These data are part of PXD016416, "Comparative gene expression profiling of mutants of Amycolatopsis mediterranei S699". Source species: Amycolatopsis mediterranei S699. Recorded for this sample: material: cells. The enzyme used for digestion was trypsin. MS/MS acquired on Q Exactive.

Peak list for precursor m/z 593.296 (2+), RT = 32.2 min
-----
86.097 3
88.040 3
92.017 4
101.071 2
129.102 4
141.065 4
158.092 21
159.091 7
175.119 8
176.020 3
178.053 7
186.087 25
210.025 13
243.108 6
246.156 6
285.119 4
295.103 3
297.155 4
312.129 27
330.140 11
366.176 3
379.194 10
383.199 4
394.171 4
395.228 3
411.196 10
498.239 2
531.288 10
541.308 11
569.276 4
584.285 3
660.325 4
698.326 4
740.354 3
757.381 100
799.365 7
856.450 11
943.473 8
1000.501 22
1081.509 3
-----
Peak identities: a2 158.092; y1 175.119; b2 186.087; b3 243.108; y2 246.156; b4-18 312.129; b4 330.140; y7^2+ 379.194; b5-18 411.196; y5 531.288; precursor-18^2+ 584.285; y6 660.325; y7-17 740.354; y7 757.381; y8 856.450; y9 943.473; y10 1000.501
Candidate: NAGSVPEGVEAR
Assignment confidence: almost certain
Not ruled out: -
Modified residues: none; Elemental formula: C48H80N16O19; Calculated mass: 1184.5786 Da; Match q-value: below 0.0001; Species: Amycolatopsis mediterranei; Precursor neutral mass: 1184.577 Da